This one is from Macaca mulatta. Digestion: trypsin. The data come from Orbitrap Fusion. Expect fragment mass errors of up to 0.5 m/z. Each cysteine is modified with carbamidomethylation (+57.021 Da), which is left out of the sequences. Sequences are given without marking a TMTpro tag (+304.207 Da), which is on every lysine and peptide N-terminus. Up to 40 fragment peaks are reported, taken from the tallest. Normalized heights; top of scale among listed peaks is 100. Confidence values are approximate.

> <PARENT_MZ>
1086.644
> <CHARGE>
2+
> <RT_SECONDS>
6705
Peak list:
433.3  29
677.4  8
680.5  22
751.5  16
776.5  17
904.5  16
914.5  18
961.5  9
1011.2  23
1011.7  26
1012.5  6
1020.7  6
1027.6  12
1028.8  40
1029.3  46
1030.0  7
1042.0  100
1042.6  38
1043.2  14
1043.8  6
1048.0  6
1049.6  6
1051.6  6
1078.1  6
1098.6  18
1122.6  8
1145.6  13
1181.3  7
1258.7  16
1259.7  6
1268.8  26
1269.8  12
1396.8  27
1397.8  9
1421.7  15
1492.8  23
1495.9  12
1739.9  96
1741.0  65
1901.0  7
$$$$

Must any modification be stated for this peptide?
No, none to report.

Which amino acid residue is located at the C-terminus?
R = arginine.

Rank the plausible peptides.
QPFVQGLALYAPVVLPR, probability 0.99

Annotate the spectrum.
433.3 is b1, 677.4 is b3, 680.5 is y6, 751.5 is y7, 776.5 is b4, 904.5 is b5, 914.5 is y8, 961.5 is b6, 1027.6 is y9, 1098.6 is y10, 1145.6 is b8, 1258.7 is b9, 1259.7 is b9+i, 1268.8 is y12, 1269.8 is y12+i, 1396.8 is y13, 1397.8 is y13+i, 1421.7 is b10, 1492.8 is b11, 1495.9 is y14, 1739.9 is y16, 1741.0 is y16+i, 1901.0 is b15

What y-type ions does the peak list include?
y6, y7, y8, y9, y10, y12, y13, y14 and y16.

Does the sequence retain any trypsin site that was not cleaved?
There are none.

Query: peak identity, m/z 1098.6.
For m/z 1098.6, the assignment is y10: the last 10 residues (ALYAPVVLPR), charge 1+.

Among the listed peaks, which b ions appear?
b1, b3, b4, b5, b6, b8, b9, b10, b11 and b15.